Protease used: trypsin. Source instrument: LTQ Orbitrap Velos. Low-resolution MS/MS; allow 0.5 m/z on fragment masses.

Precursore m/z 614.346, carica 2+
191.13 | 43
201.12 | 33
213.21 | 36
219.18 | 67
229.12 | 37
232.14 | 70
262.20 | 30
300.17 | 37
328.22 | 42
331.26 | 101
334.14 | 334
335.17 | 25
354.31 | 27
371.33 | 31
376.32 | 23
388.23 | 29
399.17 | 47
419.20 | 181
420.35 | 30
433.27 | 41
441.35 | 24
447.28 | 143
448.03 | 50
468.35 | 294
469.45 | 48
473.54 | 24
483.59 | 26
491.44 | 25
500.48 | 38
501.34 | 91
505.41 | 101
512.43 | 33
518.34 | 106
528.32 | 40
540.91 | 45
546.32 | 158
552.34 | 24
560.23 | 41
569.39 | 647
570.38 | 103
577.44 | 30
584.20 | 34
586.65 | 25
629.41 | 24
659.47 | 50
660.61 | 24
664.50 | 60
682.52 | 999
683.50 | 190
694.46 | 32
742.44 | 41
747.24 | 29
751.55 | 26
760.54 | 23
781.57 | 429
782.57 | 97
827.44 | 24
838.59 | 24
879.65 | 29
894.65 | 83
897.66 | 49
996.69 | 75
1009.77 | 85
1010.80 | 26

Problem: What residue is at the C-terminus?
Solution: It is arginine (R).

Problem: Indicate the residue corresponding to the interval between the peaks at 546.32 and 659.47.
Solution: Taking the difference yields 113.15, in agreement with leucine or isoleucine (L/I), residue mass 113.08.

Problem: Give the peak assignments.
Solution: 232.14 y2+, 331.26 y3+, 468.35 y4+, 569.39 y5+, 682.52 y6+, 781.57 y7+, 894.65 y8+, 1009.77 y9+, 505.41 y9++, 540.91 y10++, 219.18 b2+, 334.14 b3+, 447.28 b4+, 546.32 b5+, 659.47 b6+, 760.54 b7+, 897.66 b8+, 996.69 b9+, 552.34 y5-NH3+, 664.50 y6-H2O+, 201.12 b2-H2O+, 528.32 b5-H2O+, 742.44 b7-H2O+, 191.13 a2+, 419.20 a4+, 518.34 a5+ or b10-H2O++, 469.45 y4+ isotope, 570.38 y5+ isotope, 660.61 b6+ isotope, 683.50 y6+ isotope, 782.57 y7+ isotope, 1010.80 y9+ isotope

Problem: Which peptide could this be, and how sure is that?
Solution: FADLVLTHVGR - 0.99

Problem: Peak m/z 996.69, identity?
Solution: The peak at m/z 996.69 belongs to b9+, i.e. the first 9 residues (FADLVLTHV), charge 1+.

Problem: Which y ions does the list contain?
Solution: y2, y3, y4, y5, y6, y7, y8, y9 and y10.